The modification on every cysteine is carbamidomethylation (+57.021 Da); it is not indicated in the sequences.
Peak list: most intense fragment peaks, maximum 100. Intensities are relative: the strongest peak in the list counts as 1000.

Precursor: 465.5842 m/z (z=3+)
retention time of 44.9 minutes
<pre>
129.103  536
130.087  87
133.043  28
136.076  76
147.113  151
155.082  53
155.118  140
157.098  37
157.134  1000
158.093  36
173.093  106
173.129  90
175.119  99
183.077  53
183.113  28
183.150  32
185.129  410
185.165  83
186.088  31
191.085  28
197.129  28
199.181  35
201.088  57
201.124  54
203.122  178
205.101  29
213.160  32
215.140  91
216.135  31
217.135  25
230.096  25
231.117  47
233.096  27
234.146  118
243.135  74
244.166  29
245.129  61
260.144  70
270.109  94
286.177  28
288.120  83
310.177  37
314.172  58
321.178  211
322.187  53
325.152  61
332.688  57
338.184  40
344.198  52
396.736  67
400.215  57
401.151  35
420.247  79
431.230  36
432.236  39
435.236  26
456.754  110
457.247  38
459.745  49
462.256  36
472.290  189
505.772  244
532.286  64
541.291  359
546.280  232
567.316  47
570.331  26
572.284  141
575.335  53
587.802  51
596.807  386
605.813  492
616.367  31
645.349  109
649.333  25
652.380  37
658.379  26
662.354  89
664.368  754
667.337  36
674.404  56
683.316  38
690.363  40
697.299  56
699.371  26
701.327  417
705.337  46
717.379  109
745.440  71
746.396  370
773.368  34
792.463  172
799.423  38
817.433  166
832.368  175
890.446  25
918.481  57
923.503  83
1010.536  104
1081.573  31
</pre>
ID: ALEASMKPFVSSK, probability 99%
PTMs: none | Elemental formula: C62H103N15O19S | Precursor mass error: +2.3 ppm | Intensity explained: 61% | Bond coverage: 12 of 12 | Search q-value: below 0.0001 | Protein match: Enoyl-[acyl-carrier-protein] reductase, mitochondrial (Mecr, G3H1X7) | Species: Cricetulus griseus | Observed mass: 1393.731 Da | Order not shown by the fragments: none
Assigned peaks:
mz,ion
157.13,a2
664.37,y6
129.10,y1-H2O
605.81,y11++
185.13,b2
596.81,y11-H2O++
541.29,y10++
505.77,y9++
321.18,y3
472.29,internal KPFV
792.46,y7
147.11,y1
234.15,y2
173.09,internal EA-CO
1010.54,y9
270.11,internal EAS-H2O
215.14,internal LE-CO
662.35,y12++
130.09,y1-NH3
288.12,internal EAS
923.50,y8
420.25,y4
243.14,internal LE
260.14,internal MK
396.74,y7++
532.29,y10-H2O++
245.13,internal PF
314.17,b3
201.09,internal EA
332.69,y6++
183.08,internal EA-H2O
344.20,internal PFV
567.32,y5
431.23,internal PFVS
462.26,y8++
216.14,y2-H2O
1081.57,y10
286.18,a3
217.14,internal PF-CO
Looks chimeric with: LATVNWAR (2+), giving y1 175.12, y3 432.24, y4 546.28, y5 645.35, y6 746.40, y7 817.43

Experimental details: Sample from Cricetulus griseus. Sample conditions: strain: CHO-K1GS (non-antibody producing); material: cell pellet; medium: CD FortiCHO with 4 mM L-glutamine; treatment: cycloheximide before harvest; dose: 100 µg/ml for 5 min; time: 96 h (exponential phase). The enzyme used for digestion was trypsin. Recorded with HCD fragmentation (instrument: Orbitrap Eclipse).